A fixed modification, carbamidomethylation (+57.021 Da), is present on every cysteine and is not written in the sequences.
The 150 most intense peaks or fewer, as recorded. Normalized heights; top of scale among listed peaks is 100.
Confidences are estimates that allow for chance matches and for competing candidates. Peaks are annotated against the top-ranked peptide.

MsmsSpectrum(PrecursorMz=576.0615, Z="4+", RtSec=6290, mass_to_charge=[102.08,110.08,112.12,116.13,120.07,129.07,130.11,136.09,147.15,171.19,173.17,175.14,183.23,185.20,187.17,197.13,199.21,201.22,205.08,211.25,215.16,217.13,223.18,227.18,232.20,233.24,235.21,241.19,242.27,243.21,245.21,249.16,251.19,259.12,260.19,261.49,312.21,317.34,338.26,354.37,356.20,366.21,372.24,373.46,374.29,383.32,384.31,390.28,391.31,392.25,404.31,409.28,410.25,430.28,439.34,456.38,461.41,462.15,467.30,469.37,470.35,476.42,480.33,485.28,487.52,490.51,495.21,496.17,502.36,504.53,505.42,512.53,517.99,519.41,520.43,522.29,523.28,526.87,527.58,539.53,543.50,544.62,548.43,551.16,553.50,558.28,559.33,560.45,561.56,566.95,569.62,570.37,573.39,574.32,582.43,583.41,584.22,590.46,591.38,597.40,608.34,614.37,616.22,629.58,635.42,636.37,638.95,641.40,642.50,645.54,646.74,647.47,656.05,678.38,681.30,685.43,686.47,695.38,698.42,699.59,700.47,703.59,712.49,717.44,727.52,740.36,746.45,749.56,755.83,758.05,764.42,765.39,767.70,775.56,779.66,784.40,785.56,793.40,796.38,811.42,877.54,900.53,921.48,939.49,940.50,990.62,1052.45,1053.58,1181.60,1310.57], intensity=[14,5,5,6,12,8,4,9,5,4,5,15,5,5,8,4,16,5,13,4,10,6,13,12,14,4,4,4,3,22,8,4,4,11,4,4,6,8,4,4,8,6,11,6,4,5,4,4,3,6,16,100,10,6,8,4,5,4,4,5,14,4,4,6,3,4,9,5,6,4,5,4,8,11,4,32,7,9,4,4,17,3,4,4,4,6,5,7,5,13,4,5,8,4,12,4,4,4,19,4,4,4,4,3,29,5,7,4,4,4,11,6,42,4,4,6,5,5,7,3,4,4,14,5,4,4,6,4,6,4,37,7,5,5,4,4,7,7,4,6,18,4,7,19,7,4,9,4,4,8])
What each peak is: 175.14 [y1 +R], 312.21 [y2 +H], 409.28 [y3 +P], 205.08 [y3^2], 522.29 [y4 +L], 635.42 [y5 +L], 764.42 [y6 +E], 877.54 [y7 +L], 990.62 [y8 +I], 656.05 [b11^2], 746.45 [y6-H2O], 110.08 [imm. H], 410.25 [y3 13C], 523.28 [y4 13C], 636.37 [y5 13C], 765.39 [y6 13C]
Interpretation: [Carbamyl]-TTNTHTLQIEEILELLPHR (prob. 45%)
Observed mass: 2300.217 Da

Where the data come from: The analysed material came from Salmonella phage SPN3US. The sample: material: cells; medium: M9CA medium with glucose. Proteolysis was carried out with trypsin. Run on Orbitrap Fusion Lumos. The fragment scans are low resolution (about ±0.5 m/z).